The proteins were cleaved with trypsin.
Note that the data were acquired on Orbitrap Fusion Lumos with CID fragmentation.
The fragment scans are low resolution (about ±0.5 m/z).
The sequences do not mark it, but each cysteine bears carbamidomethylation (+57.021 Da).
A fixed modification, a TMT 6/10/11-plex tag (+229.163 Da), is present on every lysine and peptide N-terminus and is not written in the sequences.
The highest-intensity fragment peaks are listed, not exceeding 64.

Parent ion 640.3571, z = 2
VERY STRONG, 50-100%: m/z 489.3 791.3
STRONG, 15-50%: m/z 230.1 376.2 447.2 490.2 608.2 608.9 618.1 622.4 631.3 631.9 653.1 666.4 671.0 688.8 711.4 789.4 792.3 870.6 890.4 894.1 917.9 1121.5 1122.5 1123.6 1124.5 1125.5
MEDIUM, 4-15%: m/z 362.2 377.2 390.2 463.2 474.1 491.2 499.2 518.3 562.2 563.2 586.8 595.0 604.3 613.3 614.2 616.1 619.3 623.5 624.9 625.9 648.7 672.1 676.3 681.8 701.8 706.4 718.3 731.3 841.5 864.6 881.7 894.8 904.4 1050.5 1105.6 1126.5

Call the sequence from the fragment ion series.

Given a precursor m/z of 640.3571 and a charge of 2+, the neutral mass equals 1278.700 Da.

y-ion series, C-terminus onward, starting at 19.018 (water plus a proton):
y1 376.2: +357.2 = K(+229.16)
y2 489.3: +113.1 = L/I
y3 604.3: +115.0 = D
y4 718.3: +114.0 = N
y5 789.4: +71.1 = A
y6 890.4: +101.0 = T
Going from the last y ion to the whole peptide (MH+): 389.3 = C(+57.02) with the terminal +229.16

b ions: N-terminus first, starting mass one proton (1.007):
b1 390.2: +389.2 = C(+57.02) with the terminal +229.16
b2 491.2: +101.0 = T
b3 562.2: +71.0 = A
b4 676.3: +114.1 = N
b5 791.3: +115.0 = D
b6 904.4: +113.1 = L/I
MH+ less water exceeds the last b ion by 357.3, corresponding to K(+229.16)

We match the spectrum to CTANDLK, calculated mass 1278.701 Da. These steps cannot tell L from I.

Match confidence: 0.98
Peak identities: 362.2: a(1); 376.2: y(1); 377.2: y(1) iso1; 390.2: b(1); 463.2: a(2); 474.1: b(2)-NH3; 489.3: y(2); 490.2: y(2) iso1; 491.2: b(2); 562.2: b(3); 563.2: b(3) iso1; 604.3: y(3); 631.3: p-H2O(2+); 676.3: b(4); 718.3: y(4); 789.4: y(5); 791.3: b(5); 792.3: b(5) iso1; 890.4: y(6); 904.4: b(6)